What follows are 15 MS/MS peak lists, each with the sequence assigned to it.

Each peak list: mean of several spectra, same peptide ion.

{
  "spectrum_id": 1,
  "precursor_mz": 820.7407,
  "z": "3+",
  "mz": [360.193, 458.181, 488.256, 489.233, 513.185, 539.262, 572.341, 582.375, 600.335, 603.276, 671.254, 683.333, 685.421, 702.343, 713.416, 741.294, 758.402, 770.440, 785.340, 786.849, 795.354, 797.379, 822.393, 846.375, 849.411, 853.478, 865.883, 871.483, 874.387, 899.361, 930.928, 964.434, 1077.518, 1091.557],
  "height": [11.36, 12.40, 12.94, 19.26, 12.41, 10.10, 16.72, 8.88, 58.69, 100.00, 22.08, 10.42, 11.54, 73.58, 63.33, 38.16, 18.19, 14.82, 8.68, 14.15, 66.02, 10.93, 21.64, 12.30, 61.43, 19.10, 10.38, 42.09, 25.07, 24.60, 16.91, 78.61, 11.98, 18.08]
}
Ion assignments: 360.193 is y3+ +NAR; 489.233 is y4+ +E; 603.276 is y5+ +N; 702.343 is y6+ +V; 849.411 is y7+ +F; 964.434 is y8+ +D; 1077.518 is y9+ +L; 539.262 is y9++; 795.354 is y14++; 874.387 is y16++ +GT; 930.928 is y17++ +I; 600.335 is b5+; 713.416 is b6+ +I; 770.440 is b7+ +G; 871.483 is b8+ +T; 853.478 is b8-H2O+; 572.341 is a5+; 685.421 is a6+; 513.185 is int(PNEGD)
Top hit: LLMELIGTPNEGDLDFVNENAR, probability 0.99
Theoretical neutral mass: 2459.2002 Da
Explained intensity: 75%
Bond coverage: 11 of 21

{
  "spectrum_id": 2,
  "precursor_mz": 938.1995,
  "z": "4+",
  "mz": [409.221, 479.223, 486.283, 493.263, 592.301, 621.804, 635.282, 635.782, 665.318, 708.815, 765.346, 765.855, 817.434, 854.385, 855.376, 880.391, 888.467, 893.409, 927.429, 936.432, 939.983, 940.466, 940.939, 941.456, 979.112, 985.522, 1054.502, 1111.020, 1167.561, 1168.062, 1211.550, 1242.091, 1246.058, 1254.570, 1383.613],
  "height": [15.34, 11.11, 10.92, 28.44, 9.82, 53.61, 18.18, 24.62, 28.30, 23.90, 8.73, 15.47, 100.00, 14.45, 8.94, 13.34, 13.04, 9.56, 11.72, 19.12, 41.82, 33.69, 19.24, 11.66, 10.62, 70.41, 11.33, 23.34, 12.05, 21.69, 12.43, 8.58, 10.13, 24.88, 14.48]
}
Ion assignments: 486.283 is y4+; 817.434 is y7+ +PYA; 409.221 is y7++; 888.467 is y8+ +A; 985.522 is y9+ +P; 493.263 is y9++; 621.804 is y11++ +PC[Carbamidomethyl]; 665.318 is y12++ +S; 1167.561 is y21++; 854.385 is b7+; 635.282 is b11++; 708.815 is b12++ +F; 765.346 is b13++ +I; 936.432 is b16++ +NDL; 1254.570 is b22++; 927.429 is b16-H2O++; 1246.058 is b22-NH3++; 635.782 is b11++ 13C; 765.855 is b13++ 13C; 855.376 is b7+ 13C; 1168.062 is y21++ 13C
Top hit: MLHAC[Carbamidomethyl]LQATNEFINDLPDHTVSPC[Carbamidomethyl]PAPYAPELK, probability 0.90
Theoretical neutral mass: 3748.7688 Da
Explained intensity: 70%
Bond coverage: 11 of 32

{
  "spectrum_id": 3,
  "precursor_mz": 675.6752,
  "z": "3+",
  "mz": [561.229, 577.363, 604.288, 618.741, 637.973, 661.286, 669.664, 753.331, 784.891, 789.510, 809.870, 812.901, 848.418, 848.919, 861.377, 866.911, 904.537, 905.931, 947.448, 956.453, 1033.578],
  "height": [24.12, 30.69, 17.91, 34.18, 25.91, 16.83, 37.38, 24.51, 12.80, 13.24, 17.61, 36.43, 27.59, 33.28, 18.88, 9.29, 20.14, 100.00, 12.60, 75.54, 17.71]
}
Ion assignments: 577.363 is y5+; 789.510 is y7+ +IV; 904.537 is y8+ +D; 1033.578 is y9+ +E; 812.901 is y14++; 848.418 is y15++ +A; 905.931 is y16++ +D; 604.288 is y16+++; 956.453 is y17++ +T; 637.973 is y17+++; 861.377 is b8+; 561.229 is b10++ +ME; 618.741 is b11++ +D; 753.331 is b14++ +IVG; 809.870 is b15++ +L; 947.448 is y17-H2O++; 669.664 is prec-H2O+++; 848.919 is y15++ 13C
Top hit: LTDAGHEHMEDIVGLIFK, probability 0.99
Theoretical neutral mass: 2024.0037 Da
Explained intensity: 94%
Bond coverage: 11 of 17

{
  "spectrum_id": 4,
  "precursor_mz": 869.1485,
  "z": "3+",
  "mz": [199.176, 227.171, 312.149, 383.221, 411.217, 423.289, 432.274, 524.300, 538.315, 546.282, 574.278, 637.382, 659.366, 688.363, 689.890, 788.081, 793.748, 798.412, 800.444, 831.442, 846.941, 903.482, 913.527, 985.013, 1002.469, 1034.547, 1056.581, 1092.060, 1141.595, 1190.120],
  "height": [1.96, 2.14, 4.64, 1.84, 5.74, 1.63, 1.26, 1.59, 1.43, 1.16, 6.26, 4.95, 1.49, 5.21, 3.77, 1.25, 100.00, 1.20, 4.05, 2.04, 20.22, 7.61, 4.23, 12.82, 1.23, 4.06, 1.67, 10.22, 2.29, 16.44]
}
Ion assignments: 432.274 is y4+; 1056.581 is y10+; 689.890 is y13++ +PPK; 798.412 is y15++ +GC[Carbamidomethyl]; 846.941 is y16++ +P; 903.482 is y17++ +L; 985.013 is y18++ +Y; 1034.547 is y19++ +V; 1092.060 is y20++ +D; 1141.595 is y21++ +V; 1190.120 is y22++ +P; 793.748 is y22+++; 831.442 is y23+++ +I; 227.171 is b2+ +LI; 423.289 is b4+ +PV; 538.315 is b5+ +D; 637.382 is b6+ +V; 800.444 is b7+ +Y; 913.527 is b8+ +L; 199.176 is a2+; 312.149 is int(PVD); 411.217 is int(PVDV); 574.278 is int(PVDVY)
Top hit: LIPVDVYLPGC[Carbamidomethyl]PPKPEAVIDALTK, probability 0.90
Theoretical neutral mass: 2604.4237 Da
Explained intensity: 94%
Bond coverage: 12 of 23
Protein's organism: Zea mays

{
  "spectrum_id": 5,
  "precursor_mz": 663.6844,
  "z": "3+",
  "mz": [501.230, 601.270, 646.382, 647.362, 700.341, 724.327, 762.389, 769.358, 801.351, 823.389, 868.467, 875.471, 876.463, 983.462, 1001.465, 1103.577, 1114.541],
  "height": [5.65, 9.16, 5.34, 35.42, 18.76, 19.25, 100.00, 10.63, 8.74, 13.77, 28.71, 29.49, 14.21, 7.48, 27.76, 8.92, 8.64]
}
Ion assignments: 647.362 is y7+; 762.389 is y8+ +D; 875.471 is y9+ +I; 1103.577 is y11+ +DL; 601.270 is b6+; 700.341 is b7+ +V; 1001.465 is b10+ +SVD; 1114.541 is b11+ +L; 769.358 is b8-H2O+; 983.462 is b10-H2O+; 876.463 is y9+ 13C
Top hit: LSSPSEVSVDLIDGGSTVVK, probability 0.90
Theoretical neutral mass: 1988.0314 Da
Explained intensity: 77%
Bond coverage: 7 of 19

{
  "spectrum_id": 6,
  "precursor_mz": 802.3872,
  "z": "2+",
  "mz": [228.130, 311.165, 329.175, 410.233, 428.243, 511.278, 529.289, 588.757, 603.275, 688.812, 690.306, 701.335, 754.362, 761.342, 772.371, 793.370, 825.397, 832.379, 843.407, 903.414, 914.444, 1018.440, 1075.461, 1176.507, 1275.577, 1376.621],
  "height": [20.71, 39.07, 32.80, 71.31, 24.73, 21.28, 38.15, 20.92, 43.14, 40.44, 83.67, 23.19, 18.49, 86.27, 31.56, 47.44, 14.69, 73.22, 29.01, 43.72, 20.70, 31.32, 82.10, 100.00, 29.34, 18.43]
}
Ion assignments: 603.275 is y6+; 690.306 is y7+ +S; 761.342 is y8+ +A; 832.379 is y9+ +A; 903.414 is y10+ +A; 1018.440 is y11+ +D; 1075.461 is y12+ +G; 1176.507 is y13+ +T; 588.757 is y13++; 1275.577 is y14+ +V; 1376.621 is y15+ +T; 688.812 is y15++; 228.130 is b2+ +NL; 329.175 is b3+ +T; 428.243 is b4+ +V; 529.289 is b5+ +T; 701.335 is b7+ +GD; 772.371 is b8+ +A; 843.407 is b9+ +A; 914.444 is b10+ +A; 311.165 is b3-H2O+; 410.233 is b4-H2O+; 511.278 is b5-H2O+; 754.362 is b8-H2O+; 825.397 is b9-H2O+; 793.370 is prec-H2O++
Top hit: NLTVTGDAAASGGEGQR, probability 0.99
Theoretical neutral mass: 1602.7598 Da
Explained intensity: 100%
Bond coverage: 10 of 16

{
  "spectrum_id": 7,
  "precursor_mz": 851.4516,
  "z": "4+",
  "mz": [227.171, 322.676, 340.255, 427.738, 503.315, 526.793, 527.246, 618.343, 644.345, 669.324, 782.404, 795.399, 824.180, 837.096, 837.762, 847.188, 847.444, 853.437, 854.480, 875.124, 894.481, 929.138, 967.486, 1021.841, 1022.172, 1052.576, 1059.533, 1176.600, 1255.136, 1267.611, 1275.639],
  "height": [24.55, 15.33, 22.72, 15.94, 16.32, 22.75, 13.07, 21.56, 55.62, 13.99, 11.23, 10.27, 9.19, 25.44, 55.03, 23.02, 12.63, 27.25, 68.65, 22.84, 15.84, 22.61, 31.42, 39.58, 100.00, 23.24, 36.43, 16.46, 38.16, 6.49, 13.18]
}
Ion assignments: 644.345 is y5+; 322.676 is y5++; 854.480 is y7+ +PL; 427.738 is y7++; 1052.576 is y9+ +PT; 526.793 is y9++; 1255.136 is y25++; 837.096 is y25+++; 929.138 is y27+++ +YL; 967.486 is y28+++ +D; 1021.841 is y29+++ +Y; 1059.533 is y30+++ +I; 227.171 is b2+ +LL; 340.255 is b3+ +I; 503.315 is b4+ +Y; 618.343 is b5+ +D; 894.481 is b7+ +YL; 847.188 is prec-NH3++++; 847.444 is prec-NH3++++ 13C; 1022.172 is y29+++ 13C
Top hit: LLIYDYLPSGSLHSALHGGPTASPTPLPWSVR, probability 0.90
Theoretical neutral mass: 3401.7772 Da
Explained intensity: 76%
Bond coverage: 8 of 31

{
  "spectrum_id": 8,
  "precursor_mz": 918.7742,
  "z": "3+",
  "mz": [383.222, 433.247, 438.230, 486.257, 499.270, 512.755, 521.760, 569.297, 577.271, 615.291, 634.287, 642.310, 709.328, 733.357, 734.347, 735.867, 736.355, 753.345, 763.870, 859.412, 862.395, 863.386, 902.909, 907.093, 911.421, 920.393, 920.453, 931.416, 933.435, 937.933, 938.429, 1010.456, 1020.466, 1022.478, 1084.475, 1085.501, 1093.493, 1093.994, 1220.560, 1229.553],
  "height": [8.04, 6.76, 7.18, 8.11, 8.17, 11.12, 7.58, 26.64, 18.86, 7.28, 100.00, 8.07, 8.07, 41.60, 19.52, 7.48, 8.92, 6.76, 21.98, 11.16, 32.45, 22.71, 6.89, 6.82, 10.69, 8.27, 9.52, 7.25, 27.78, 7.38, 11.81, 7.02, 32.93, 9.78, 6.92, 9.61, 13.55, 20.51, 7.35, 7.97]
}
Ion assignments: 577.271 is y4+; 634.287 is y5+ +G; 733.357 is y6+ +V; 862.395 is y7+ +E; 933.435 is y8+ +A; 1020.466 is y9+ +S; 1093.493 is y20++; 569.297 is b5+; 1084.475 is y20-H2O++; 438.230 is int(PTAPA); 863.386 is y7+ 13C; 1093.994 is y20++ 13C
Top hit: LWPTAPAGFGETLETYSAEVGELC[Carbamidomethyl]R, probability 0.90
Theoretical neutral mass: 2753.3007 Da
Explained intensity: 58%
Bond coverage: 7 of 24

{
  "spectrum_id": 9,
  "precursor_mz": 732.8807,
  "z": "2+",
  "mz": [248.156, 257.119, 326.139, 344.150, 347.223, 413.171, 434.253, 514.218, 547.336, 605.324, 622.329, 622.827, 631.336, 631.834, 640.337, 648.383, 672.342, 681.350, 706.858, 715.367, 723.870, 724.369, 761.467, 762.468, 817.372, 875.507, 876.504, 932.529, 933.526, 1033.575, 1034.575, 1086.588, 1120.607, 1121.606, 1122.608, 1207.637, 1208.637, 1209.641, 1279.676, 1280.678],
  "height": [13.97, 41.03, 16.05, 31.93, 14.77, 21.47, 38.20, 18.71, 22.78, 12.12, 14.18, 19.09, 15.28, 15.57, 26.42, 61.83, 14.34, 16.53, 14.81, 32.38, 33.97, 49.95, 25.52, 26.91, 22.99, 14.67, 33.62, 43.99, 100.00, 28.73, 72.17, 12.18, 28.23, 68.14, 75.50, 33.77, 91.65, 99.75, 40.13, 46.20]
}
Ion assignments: 248.156 is y2+ +TK; 347.223 is y3+ +V; 434.253 is y4+ +S; 547.336 is y5+ +L; 648.383 is y6+ +T; 761.467 is y7+ +I; 876.504 is y8+ +N[Deamidated]; 933.526 is y9+ +G; 1034.575 is y10+ +T; 1121.606 is y11+ +S; 1208.637 is y12+ +S; 1279.676 is y13+ +A; 640.337 is y13++; 257.119 is b3+ +NAA; 344.150 is b4+ +S; 817.372 is b9+; 631.336 is y13-H2O++; 631.834 is y13-NH3++; 326.139 is b4-H2O+; 413.171 is b5-H2O+; 514.218 is b6-H2O+; 723.870 is prec-H2O++; 724.369 is prec-NH3++; 1122.608 is y11+ 13C; 1209.641 is y12+ 13C; 1280.678 is y13+ 13C
Top hit: NAASSTGN[Deamidated]ITLSVTK, probability 0.99
Theoretical neutral mass: 1463.7468 Da
Explained intensity: 78%
Bond coverage: 12 of 14

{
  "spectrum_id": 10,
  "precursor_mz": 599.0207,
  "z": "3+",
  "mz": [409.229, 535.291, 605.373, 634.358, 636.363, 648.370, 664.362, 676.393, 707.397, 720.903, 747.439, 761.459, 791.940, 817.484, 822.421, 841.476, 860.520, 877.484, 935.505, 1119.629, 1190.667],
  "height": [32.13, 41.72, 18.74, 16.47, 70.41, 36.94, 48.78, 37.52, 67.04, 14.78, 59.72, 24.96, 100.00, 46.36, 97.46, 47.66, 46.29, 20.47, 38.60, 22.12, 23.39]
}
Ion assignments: 636.363 is y6+; 707.397 is y7+ +A; 822.421 is y8+ +D; 935.505 is y9+ +L; 1119.629 is y11+ +AL; 1190.667 is y12+ +A; 664.362 is y13++ +H; 720.903 is y14++ +L; 791.940 is y16++ +AA; 841.476 is y17++ +V; 605.373 is b6+; 676.393 is b7+ +A; 747.439 is b8+ +A; 860.520 is b9+ +L
Top hit: LVAALHAALLDAGFLTAK, probability 0.99
Theoretical neutral mass: 1794.0404 Da
Explained intensity: 76%
Bond coverage: 11 of 17

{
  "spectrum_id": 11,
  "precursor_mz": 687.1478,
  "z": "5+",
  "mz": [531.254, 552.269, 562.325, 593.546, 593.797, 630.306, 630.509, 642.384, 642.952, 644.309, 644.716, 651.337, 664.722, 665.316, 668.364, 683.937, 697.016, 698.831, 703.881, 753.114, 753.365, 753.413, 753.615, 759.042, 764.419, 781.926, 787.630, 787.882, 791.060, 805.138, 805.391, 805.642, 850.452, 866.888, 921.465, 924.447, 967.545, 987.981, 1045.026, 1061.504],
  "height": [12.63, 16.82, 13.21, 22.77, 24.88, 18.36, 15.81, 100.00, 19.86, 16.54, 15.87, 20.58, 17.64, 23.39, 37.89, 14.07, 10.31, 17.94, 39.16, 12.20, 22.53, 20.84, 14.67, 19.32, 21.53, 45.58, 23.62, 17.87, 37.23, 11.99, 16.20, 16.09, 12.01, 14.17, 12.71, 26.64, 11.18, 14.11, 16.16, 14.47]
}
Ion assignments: 642.384 is y6+; 967.545 is y9+ +PLD; 562.325 is y10++ +R; 668.364 is y12++ +PD; 703.881 is y13++ +A; 753.413 is y14++ +V; 781.926 is y15++ +G; 850.452 is y16++ +H; 987.981 is y18++ +C[Carbamidomethyl]D; 791.060 is y21+++ +PWI; 644.309 is y28^5; 552.269 is b5+; 651.337 is b6+ +V; 764.419 is b7+ +L; 924.447 is b8+ +C[Carbamidomethyl]; 1061.504 is b9+ +H; 531.254 is b9++; 866.888 is b14++; 642.952 is b16+++ +HG
Top hit: LTAHEVLC[Carbamidomethyl]HPWIC[Carbamidomethyl]DHGVAPDRPLDPAVLSR, probability 0.90
Theoretical neutral mass: 3430.7027 Da
Explained intensity: 58%
Bond coverage: 15 of 29

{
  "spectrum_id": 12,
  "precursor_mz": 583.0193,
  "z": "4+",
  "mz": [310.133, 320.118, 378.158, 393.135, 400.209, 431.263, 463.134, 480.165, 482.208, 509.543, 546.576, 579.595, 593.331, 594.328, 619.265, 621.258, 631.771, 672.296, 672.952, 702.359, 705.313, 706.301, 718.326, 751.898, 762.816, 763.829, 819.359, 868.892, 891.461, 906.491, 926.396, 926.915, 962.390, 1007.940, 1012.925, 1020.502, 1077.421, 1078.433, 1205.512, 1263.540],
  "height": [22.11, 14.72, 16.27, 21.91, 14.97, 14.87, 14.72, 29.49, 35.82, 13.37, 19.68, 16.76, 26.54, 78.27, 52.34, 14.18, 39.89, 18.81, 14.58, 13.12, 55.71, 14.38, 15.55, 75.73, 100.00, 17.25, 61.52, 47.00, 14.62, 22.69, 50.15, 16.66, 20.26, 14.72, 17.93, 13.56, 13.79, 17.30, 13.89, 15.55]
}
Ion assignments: 482.208 is y3+ +C[Carbamidomethyl]FR; 619.265 is y4+ +H; 310.133 is y4++; 718.326 is y5+ +V; 962.390 is y7+ +DE; 1077.421 is y8+ +D; 1205.512 is y9+ +K; 631.771 is y10++ +G; 705.313 is y11++ +F; 762.816 is y12++ +D; 819.359 is y13++ +I; 546.576 is y13+++; 868.892 is y14++ +V; 579.595 is y14+++; 926.396 is y15++ +D; 1007.940 is y16++ +Y; 672.296 is y16+++; 320.118 is int(DFG); 378.158 is int(YDV); 393.135 is int(NYD); 480.165 is int(SNYD); 1078.433 is y8+ 13C
Top hit: LSNYDVIDFGKDDEVHC[Carbamidomethyl]FR, probability 0.99
Theoretical neutral mass: 2328.0481 Da
Explained intensity: 63%
Bond coverage: 13 of 18

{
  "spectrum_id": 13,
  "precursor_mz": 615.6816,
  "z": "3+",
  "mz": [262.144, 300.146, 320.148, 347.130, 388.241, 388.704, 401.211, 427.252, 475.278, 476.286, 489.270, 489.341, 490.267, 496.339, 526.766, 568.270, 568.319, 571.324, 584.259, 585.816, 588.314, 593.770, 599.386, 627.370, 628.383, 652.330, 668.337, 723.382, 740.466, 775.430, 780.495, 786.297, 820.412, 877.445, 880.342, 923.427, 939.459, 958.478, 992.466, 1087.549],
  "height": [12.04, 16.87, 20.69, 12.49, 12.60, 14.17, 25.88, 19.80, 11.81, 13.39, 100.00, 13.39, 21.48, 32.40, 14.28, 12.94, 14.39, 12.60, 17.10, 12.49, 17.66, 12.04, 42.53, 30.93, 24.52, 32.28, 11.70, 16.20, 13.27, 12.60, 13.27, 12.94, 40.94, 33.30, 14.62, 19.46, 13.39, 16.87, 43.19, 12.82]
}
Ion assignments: 489.270 is y5+; 652.330 is y6+ +Y; 723.382 is y7+ +A; 820.412 is y8+ +P; 877.445 is y9+ +G; 992.466 is y10+ +D; 627.370 is b6+; 740.466 is b7+ +L; 1087.549 is y11-H2O+; 599.386 is a6+; 401.211 is int(MVLG); 490.267 is y5+ 13C; 628.383 is b6+ 13C
Top hit: LMVLGLLLDGPAYSAGVR, probability 0.90
Theoretical neutral mass: 1844.0230 Da
Explained intensity: 52%
Bond coverage: 8 of 17

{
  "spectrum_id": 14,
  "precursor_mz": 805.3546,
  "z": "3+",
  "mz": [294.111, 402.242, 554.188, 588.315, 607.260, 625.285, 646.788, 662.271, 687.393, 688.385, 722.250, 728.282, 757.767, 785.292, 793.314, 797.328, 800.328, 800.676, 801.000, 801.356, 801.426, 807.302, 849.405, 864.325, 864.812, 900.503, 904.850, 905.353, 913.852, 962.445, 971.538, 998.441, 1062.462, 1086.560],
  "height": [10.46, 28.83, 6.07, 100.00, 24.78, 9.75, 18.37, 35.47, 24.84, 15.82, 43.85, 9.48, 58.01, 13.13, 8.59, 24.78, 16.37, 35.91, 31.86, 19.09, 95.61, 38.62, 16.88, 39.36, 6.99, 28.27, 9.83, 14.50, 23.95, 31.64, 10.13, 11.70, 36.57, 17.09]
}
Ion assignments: 402.242 is y3+ +NLR; 588.315 is y4+ +W; 687.393 is y5+ +V; 801.426 is y6+ +N; 900.503 is y7+ +V; 971.538 is y8+ +A; 1086.560 is y9+ +D; 625.285 is b6+; 797.328 is b8+ +GD; 722.250 is b14++; 757.767 is b15++ +A; 807.302 is b16++ +V; 864.325 is b17++ +N; 913.852 is b18++ +V; 800.328 is y14-H2O++; 904.850 is b18-H2O++; 905.353 is b18-NH3++; 688.385 is y5+ 13C; 864.812 is b17++ 13C
Top hit: LHGSETGDDDDDADAVNVWNLR, probability 0.90
Theoretical neutral mass: 2413.0418 Da
Explained intensity: 66%
Bond coverage: 9 of 21

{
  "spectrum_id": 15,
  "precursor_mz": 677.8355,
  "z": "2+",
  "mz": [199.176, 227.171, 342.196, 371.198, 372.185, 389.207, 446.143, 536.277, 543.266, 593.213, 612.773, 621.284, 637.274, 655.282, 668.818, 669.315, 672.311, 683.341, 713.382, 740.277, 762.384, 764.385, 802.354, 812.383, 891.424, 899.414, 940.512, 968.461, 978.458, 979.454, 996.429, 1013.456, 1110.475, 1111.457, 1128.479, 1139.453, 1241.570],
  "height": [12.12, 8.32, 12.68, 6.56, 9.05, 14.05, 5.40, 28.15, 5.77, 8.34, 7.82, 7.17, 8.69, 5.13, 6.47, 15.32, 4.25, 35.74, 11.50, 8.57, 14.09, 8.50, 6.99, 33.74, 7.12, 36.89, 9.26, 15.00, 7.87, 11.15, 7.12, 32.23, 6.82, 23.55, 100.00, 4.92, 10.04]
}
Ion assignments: 389.207 is y3+ +QNK; 536.277 is y4+ +F; 683.341 is y5+ +F; 812.383 is y6+ +E; 899.414 is y7+ +S; 1013.456 is y8+ +N; 1128.479 is y9+ +D; 1241.570 is y10+ +I; 621.284 is y10++; 227.171 is b2+ +LI; 342.196 is b3+ +D; 543.266 is b5+ +NS; 672.311 is b6+ +E; 371.198 is y3-H2O+; 372.185 is y3-NH3+; 996.429 is y8-NH3+; 1110.475 is y9-H2O+; 1111.457 is y9-NH3+; 612.773 is y10-NH3++; 655.282 is b6-NH3+; 802.354 is b7-NH3+; 199.176 is a2+; 668.818 is prec-H2O++; 669.315 is prec-NH3++; 446.143 is int(DNSE)
Top hit: LIDNSEFFQNK, probability 0.99
Theoretical neutral mass: 1353.6565 Da
Explained intensity: 79%
Bond coverage: 8 of 10

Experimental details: The sample under study is from Zea mays. The fragments were produced by CID.